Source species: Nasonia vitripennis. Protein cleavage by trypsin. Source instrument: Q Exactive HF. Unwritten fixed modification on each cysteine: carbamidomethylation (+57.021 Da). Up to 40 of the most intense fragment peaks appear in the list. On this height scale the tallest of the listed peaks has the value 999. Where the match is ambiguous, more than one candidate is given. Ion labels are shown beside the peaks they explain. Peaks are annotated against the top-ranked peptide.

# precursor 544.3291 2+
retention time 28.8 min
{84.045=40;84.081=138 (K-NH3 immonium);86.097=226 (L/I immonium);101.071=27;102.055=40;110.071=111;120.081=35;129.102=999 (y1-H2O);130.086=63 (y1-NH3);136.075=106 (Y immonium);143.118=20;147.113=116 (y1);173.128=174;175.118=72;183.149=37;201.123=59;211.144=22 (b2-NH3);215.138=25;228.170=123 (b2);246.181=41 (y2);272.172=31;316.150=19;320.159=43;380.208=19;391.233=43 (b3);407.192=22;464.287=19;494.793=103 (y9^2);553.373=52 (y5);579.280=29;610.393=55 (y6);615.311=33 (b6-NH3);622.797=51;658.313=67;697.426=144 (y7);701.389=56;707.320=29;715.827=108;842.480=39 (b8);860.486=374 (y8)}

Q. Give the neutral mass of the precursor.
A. 1086.644 Da [(m/z − 1.00728) × 2].

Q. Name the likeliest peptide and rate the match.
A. VKYSGPPIVK
P(correct): 0.99
Also possible: nothing close

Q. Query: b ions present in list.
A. b2, b3 and b8.

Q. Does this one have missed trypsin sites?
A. The sequence shows 1: after K2.